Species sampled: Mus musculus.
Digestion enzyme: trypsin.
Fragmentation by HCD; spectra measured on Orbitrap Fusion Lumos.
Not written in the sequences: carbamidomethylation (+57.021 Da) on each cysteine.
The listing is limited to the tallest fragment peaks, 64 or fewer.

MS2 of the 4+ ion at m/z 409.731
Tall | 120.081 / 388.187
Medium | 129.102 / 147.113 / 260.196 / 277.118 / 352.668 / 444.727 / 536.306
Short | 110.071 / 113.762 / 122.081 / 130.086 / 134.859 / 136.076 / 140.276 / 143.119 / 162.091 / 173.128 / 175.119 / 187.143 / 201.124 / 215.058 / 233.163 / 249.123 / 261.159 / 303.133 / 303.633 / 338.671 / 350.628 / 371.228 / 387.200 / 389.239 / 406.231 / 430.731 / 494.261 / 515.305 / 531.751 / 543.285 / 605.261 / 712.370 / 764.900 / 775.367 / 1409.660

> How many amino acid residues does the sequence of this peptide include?
The peptide has 14 residues.

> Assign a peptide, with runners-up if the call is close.
1. CHAVHVALVLFELK: 0.99

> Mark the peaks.
110.071 Imm-H
120.081 Imm-F
129.102 y(1)-H2O
130.086 y(1)-NH3
147.113 y(1)
233.163 internal-LF-CO
249.123 internal-FE-CO
260.196 y(2)
261.159 internal-LF
277.118 internal-FE
303.133 b(5)^2
352.668 b(6)^2
371.228 y(3)-H2O
388.187 b(7)^2
389.239 y(3)
444.727 b(8)^2
494.261 b(9)^2
536.306 y(4)
605.261 b(5)
775.367 b(7)

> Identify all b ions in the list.
b5, b6, b7, b8 and b9.